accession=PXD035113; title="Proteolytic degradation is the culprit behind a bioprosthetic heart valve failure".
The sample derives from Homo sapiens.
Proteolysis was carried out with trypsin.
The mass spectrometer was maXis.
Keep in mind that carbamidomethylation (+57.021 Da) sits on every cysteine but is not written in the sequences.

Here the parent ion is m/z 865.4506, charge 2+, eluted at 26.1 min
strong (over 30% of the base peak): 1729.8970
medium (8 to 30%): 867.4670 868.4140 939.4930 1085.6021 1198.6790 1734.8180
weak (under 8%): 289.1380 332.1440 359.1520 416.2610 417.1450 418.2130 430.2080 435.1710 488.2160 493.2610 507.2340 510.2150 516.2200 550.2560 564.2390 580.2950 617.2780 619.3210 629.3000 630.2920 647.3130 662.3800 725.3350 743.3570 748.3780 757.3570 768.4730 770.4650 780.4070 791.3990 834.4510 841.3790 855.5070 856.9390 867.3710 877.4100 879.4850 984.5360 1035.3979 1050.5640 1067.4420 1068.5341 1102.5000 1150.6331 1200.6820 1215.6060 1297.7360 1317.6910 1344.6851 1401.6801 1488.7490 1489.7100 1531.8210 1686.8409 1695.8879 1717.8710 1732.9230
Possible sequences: {"AHWGQGTLVTVSSASTK": "55%"}
Assignments:
| m/z | ion |
|---|---|
| 493.2610 | y5 |
| 580.2950 | y6 |
| 619.3210 | b12^2 |
| 780.4070 | y8 |
| 856.9390 | precursor-17^2 |
| 879.4850 | y9 |
| 1150.6331 | y12 |
| 1317.6910 | y14-18 |
| 1729.8970 | precursor |